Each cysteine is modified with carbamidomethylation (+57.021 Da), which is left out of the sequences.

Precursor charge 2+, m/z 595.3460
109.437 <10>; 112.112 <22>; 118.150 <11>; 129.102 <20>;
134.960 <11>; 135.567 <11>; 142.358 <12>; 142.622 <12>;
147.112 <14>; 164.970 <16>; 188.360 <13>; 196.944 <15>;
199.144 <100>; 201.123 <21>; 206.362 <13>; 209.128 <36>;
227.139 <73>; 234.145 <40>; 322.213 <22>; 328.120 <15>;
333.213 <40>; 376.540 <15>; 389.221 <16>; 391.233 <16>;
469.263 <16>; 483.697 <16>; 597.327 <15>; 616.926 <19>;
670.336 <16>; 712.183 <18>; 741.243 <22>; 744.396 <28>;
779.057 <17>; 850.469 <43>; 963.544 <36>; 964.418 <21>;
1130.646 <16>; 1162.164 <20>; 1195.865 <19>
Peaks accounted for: 147.11 -> y1, 234.15 -> y2, 333.21 -> y3, 850.47 -> y7, 963.54 -> y8, 227.14 -> b2, 469.26 -> b4, 597.33 -> b5, 744.40 -> b6, 129.10 -> y1-H2O, 209.13 -> b2-H2O, 322.21 -> b3-H2O, 112.11 -> a1, 199.14 -> a2, 201.12 -> internal SL, 389.22 -> internal QFL
What it could be: {"(+26)-ISLEQFLVSK": "very likely"}
Calculated mass: 1188.6754 Da
Source protein: Hypothetical lipoprotein (Fjoh_1393, A5FK44)
Position in protein: 400-409
Species: Flavobacterium johnsoniae

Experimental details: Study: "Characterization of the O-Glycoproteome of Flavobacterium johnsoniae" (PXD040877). This one is from Flavobacterium johnsoniae UW101. Digestion: trypsin. Acquisition was done on Orbitrap Fusion Lumos.